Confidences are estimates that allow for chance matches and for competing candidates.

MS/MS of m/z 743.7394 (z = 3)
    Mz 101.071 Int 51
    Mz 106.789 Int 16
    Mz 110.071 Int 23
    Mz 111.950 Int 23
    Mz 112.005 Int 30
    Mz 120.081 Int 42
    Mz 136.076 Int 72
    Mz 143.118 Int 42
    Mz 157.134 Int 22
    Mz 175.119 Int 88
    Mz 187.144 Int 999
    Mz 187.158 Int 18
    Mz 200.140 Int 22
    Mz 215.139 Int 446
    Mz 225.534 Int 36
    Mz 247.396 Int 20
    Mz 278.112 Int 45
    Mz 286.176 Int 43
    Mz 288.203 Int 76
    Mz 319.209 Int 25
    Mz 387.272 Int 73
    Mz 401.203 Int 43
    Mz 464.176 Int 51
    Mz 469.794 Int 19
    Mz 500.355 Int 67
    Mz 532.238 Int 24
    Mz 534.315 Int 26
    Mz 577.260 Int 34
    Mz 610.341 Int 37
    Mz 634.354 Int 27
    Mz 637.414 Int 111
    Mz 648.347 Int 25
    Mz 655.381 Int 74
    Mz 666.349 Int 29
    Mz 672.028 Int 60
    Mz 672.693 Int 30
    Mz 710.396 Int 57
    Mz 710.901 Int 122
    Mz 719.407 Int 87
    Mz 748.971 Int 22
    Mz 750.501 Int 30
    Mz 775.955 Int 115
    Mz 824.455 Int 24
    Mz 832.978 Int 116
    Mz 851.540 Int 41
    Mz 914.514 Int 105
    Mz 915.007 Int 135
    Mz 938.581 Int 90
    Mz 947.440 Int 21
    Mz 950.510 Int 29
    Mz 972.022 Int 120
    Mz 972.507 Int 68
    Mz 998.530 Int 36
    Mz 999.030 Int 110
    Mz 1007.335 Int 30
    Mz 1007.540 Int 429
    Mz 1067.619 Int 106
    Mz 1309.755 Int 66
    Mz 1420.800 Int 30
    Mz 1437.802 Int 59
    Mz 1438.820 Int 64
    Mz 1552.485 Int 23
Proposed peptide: TLADYDIQK(gg)ESTLHLVLR
Reliability: 90%
Modifications: a diglycine remnant of ubiquitin on K9
Error: +7.3 ppm
Bond coverage: 15 of 17
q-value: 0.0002
Precursor neutral mass: 2228.196 Da
Labelled peaks: 175.12 = y1, 288.20 = y2, 387.27 = y3, 500.36 = y4, 637.41 = y5, 319.21 = y5^2, 750.50 = y6, 851.54 = y7, 938.58 = y8, 469.79 = y8^2, 1067.62 = y9, 534.32 = y9^2, 1309.76 = y10, 655.38 = y10^2, 1437.80 = y11, 719.41 = y11^2, 775.96 = y12^2, 915.01 = y14^2, 972.51 = y15^2, 215.14 = b2, 286.18 = b3, 401.20 = b4, 1420.80 = y11-NH3, 710.40 = y11-H2O^2, 710.90 = y11-NH3^2, 824.46 = y13-H2O^2, 999.03 = y16-H2O^2, 187.14 = a2, 101.07 = imm. Q, 110.07 = imm. H, 136.08 = imm. Y

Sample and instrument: The biological source of the sample is Arabidopsis thaliana. Conditions of this sample: material: seedling; treatment: dexamethasone (DEX); dose: 10 uM; time: 6 h; medium: Murashige and Skoog medium; extract: ubiquitin remnant (K-ε-GG) peptide immunoprecipitation. The protein sample was treated with trypsin for digestion. Data were collected with HCD fragmentation on Q Exactive Plus.